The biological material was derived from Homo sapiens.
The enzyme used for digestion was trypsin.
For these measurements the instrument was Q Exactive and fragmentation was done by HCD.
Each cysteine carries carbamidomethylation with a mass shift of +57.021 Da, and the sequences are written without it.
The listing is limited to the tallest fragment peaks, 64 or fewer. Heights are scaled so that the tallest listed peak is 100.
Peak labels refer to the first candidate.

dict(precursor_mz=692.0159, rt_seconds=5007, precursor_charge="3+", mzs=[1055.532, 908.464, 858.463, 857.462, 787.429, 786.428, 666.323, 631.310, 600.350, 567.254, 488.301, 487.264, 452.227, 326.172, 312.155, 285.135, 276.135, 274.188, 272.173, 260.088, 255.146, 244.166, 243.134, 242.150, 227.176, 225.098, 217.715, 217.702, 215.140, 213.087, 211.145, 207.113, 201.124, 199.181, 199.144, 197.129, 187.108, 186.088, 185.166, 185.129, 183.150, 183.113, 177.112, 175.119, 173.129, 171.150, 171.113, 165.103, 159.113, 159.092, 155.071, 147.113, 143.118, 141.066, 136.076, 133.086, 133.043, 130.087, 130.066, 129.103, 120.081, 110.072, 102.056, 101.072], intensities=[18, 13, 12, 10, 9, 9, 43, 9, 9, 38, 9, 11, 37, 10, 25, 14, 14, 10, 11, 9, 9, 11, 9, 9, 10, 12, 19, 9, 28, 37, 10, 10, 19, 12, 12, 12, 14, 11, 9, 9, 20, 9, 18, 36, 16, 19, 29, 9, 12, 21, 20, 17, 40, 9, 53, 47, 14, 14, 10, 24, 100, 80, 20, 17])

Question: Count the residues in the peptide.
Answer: 16 amino acid residues.

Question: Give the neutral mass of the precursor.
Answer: First m/z − 1.00728, then × 3: 2073.026 Da.

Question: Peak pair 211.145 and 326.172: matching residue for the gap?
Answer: Gap of 115.027 observed, consistent with residue mass 115.027 for aspartate (D).

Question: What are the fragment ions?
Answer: 101.072 = Imm-Q, 120.081 = Imm-F, 136.076 = Imm-Y, 175.119 = y1, 183.150 = a2, 211.145 = b2, 312.155 = internal PDV, 326.172 = b3, 452.227 = y3, 567.254 = y4, 631.310 = internal PDVYGV, 666.323 = y5, 908.464 = y6, 1055.532 = y7

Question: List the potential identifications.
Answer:
#1 LPDVYGVFQFK(+114.04)VDYNR | high, 99%
Apparently also in the isolation window: ANEFHDVNCEVVAVSVDSHFSHLAWINTPR (5+, m/z 690.93): 186.088 = b2, 272.173 = y2, 487.264 = y4, 600.350 = y5, 786.428 = y6, 857.462 = y7